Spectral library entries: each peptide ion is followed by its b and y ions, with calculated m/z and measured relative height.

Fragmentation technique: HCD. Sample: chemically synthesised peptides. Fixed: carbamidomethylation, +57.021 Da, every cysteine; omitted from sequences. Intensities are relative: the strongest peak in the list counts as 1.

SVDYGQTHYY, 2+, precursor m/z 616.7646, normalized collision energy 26
182.081/0.03 "y_1", 187.108/0.37 "b_2", 302.135/0.31 "b_3", 345.145/0.02 "y_2", 465.198/0.02 "b_4"
466.201/0.03 "y_7++", 482.203/0.08 "y_3", 523.714/0.02 "y_8++", 573.249/0.01 "y_9++", 583.251/0.08 "y_4"
711.310/0.04 "y_5", 768.331/0.40 "y_6", 888.385/0.01 "b_8", 931.394/0.31 "y_7", 1046.421/1.00 "y_8"
1051.448/0.02 "b_9"

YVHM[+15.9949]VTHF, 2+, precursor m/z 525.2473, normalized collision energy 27
166.086/0.09 "y_1", 263.139/0.09 "b_2", 303.145/0.08 "y_2", 394.181/1.00 "y_6++", 400.198/0.14 "b_3"
404.193/0.04 "y_3", 442.708/0.26 "b_7++", 443.716/0.15 "y_7++", 503.261/0.06 "y_4", 547.233/0.04 "b_4"
646.302/0.05 "b_5", 650.297/0.16 "y_5", 747.349/0.07 "b_6", 787.356/0.35 "y_6", 884.408/0.04 "b_7"
886.424/0.01 "y_7"

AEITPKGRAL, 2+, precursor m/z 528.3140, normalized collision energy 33
201.087/0.35 "b_2", 272.682/0.02 "y_5++", 314.171/0.14 "b_3", 321.208/0.26 "y_6++", 371.732/0.21 "y_7++"
415.219/0.10 "b_4", 416.262/0.08 "y_4", 427.248/0.02 "b_8++", 428.274/0.09 "y_8++", 462.767/0.01 "b_9++"
492.795/0.05 "y_9++", 544.357/0.07 "y_5", 641.409/1.00 "y_6", 742.457/0.35 "y_7", 855.541/0.17 "y_8"

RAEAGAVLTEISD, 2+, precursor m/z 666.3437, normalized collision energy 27
134.045/0.05 "y_1", 221.077/0.52 "y_2", 328.180/0.06 "b_7++", 334.161/0.16 "y_3", 357.188/0.02 "b_3"
384.722/0.18 "b_8++", 428.225/0.02 "b_4", 435.246/0.25 "b_9++", 463.203/0.04 "y_4", 499.767/0.14 "b_10++"
556.284/0.15 "b_6", 564.251/0.04 "y_5", 599.825/0.24 "b_12++", 655.352/0.38 "b_7", 677.335/0.04 "y_6"
768.436/0.38 "b_8", 869.484/0.19 "b_9", 998.527/1.00 "b_10", 1111.611/0.30 "b_11"

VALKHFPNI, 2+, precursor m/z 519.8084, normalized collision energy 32
132.102/0.14 "y_1", 171.113/0.77 "b_2", 246.145/0.27 "y_2", 284.197/0.08 "b_3", 343.198/1.00 "y_3"
348.713/0.05 "b_6++", 378.214/0.14 "y_6++", 397.240/0.06 "b_7++", 434.756/0.41 "y_7++", 454.261/0.25 "b_8++"
470.274/0.76 "y_8++", 490.266/0.32 "y_4", 549.351/0.17 "b_5", 627.325/0.25 "y_5", 696.419/0.94 "b_6"
755.420/0.42 "y_6", 793.472/0.05 "b_7", 868.504/0.38 "y_7", 907.515/0.11 "b_8", 939.541/0.24 "y_8"

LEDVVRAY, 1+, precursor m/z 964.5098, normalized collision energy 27
243.134/0.02 "b_2", 358.161/0.17 "b_3", 409.219/0.06 "y_3", 457.229/0.24 "b_4", 508.288/0.08 "y_4"
556.298/0.08 "b_5", 607.356/1.00 "y_5", 712.399/0.37 "b_6", 722.383/0.49 "y_6", 783.436/0.23 "b_7"

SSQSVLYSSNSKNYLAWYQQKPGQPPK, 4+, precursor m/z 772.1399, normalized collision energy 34
147.113/0.05 "y_1", 171.113/0.01 "y_3++", 175.071/0.12 "b_2", 244.166/0.28 "y_2", 303.130/0.07 "b_3"
341.218/1.00 "y_3", 376.227/0.02 "y_7++", 390.162/0.09 "b_4", 469.277/0.02 "y_4", 489.230/0.03 "b_5"
526.298/0.05 "y_5", 585.817/0.05 "y_10++", 602.314/0.01 "b_6", 623.351/0.59 "y_6", 649.348/0.03 "y_16+++"
678.857/0.04 "y_11++", 714.375/0.05 "y_12++", 716.373/0.01 "y_18+++", 751.446/0.14 "y_7", 770.917/0.02 "y_13++"
774.394/0.04 "y_20+++", 828.748/0.03 "y_21+++", 852.449/0.02 "y_14++", 866.443/0.04 "y_22+++", 879.505/0.07 "y_8"
909.470/0.02 "y_15++", 973.518/0.03 "y_16++", 980.482/0.01 "b_26+++", 1007.563/0.10 "y_9", 1074.055/0.01 "y_18++"
1117.571/0.01 "y_19++", 1161.087/0.03 "y_20++", 1170.627/0.13 "y_10", 1242.619/0.04 "y_21++", 1356.706/0.04 "y_11"
1427.743/0.06 "y_12", 1540.827/0.02 "y_13"

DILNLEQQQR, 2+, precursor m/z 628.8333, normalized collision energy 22
175.119/0.16 "y_1", 229.118/0.75 "b_2", 303.178/0.18 "y_2", 342.202/0.37 "b_3", 401.214/0.02 "y_6++"
431.236/0.24 "y_3", 456.245/0.34 "b_4", 458.236/0.14 "y_7++", 514.778/1.00 "y_8++", 559.295/0.44 "y_4"
569.329/0.33 "b_5", 571.320/0.02 "y_9++", 688.337/0.89 "y_5", 698.372/0.10 "b_6", 801.421/0.45 "y_6"
826.430/0.05 "b_7", 915.464/0.81 "y_7", 954.489/0.04 "b_8", 1028.548/0.28 "y_8", 1082.548/0.05 "b_9"

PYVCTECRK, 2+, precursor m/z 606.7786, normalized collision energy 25
261.123/1.00 "b_2", 360.192/0.43 "b_3", 476.721/0.43 "y_7++", 533.726/0.29 "b_8++", 558.252/0.43 "y_8++"
693.335/0.29 "y_5", 853.365/0.86 "y_6", 952.434/0.71 "y_7", 1115.497/0.14 "y_8"

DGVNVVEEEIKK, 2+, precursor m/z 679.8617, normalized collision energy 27
147.113/0.19 "y_1", 173.056/0.04 "b_2", 272.124/0.27 "b_3", 275.208/0.20 "y_2", 386.167/0.38 "b_4"
388.292/0.04 "y_3", 485.235/0.32 "b_5", 487.282/0.03 "y_8++", 517.334/0.09 "y_4", 544.303/0.35 "y_9++"
584.304/0.04 "b_6", 593.838/0.04 "y_10++", 622.348/0.21 "y_11++", 646.377/0.14 "y_5", 775.420/0.43 "y_6"
874.488/1.00 "y_7", 971.432/0.04 "b_9", 973.556/0.31 "y_8", 1084.516/0.04 "b_10", 1087.599/0.48 "y_9"

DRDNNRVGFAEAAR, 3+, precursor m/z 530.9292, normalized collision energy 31
175.119/1.00 "y_1", 517.273/0.50 "y_5", 602.813/1.00 "y_11++", 637.797/1.00 "b_11++", 660.326/1.00 "y_12++"
673.316/0.50 "b_12++", 708.834/0.50 "b_13++", 721.363/0.50 "y_7"

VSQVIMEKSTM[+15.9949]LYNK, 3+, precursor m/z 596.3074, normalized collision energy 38
147.113/0.50 "y_1", 187.108/0.32 "b_2", 261.156/0.77 "y_2", 269.155/0.05 "y_4++", 315.166/1.00 "b_3"
414.235/0.09 "b_4", 424.219/0.43 "y_3", 500.760/0.20 "y_8++", 537.303/0.27 "y_4", 565.282/0.06 "y_9++"
630.802/0.37 "y_10++", 658.359/0.05 "b_6", 684.339/0.11 "y_5", 687.344/0.19 "y_11++", 736.878/0.04 "y_12++"
785.386/0.11 "y_6", 787.402/0.05 "b_7", 872.418/0.48 "y_7", 1000.513/0.24 "y_8", 1129.556/0.13 "y_9"
1260.596/0.16 "y_10", 1373.680/0.04 "y_11"

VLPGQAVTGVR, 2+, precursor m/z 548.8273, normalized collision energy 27
213.160/0.05 "b_2", 432.257/0.03 "y_4", 442.751/1.00 "y_9++", 499.293/0.03 "y_10++", 531.325/0.03 "y_5"
602.362/0.04 "y_6", 730.421/0.02 "y_7", 787.442/0.03 "y_8", 884.495/0.12 "y_9"

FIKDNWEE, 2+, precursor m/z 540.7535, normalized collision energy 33
148.060/0.98 "y_1", 261.160/0.27 "b_2", 277.103/0.05 "y_2", 389.255/0.03 "b_3", 402.706/0.06 "b_6++"
504.282/0.14 "b_4", 618.325/0.39 "b_5", 804.404/0.46 "b_6", 820.347/1.00 "y_6", 933.446/0.24 "b_7"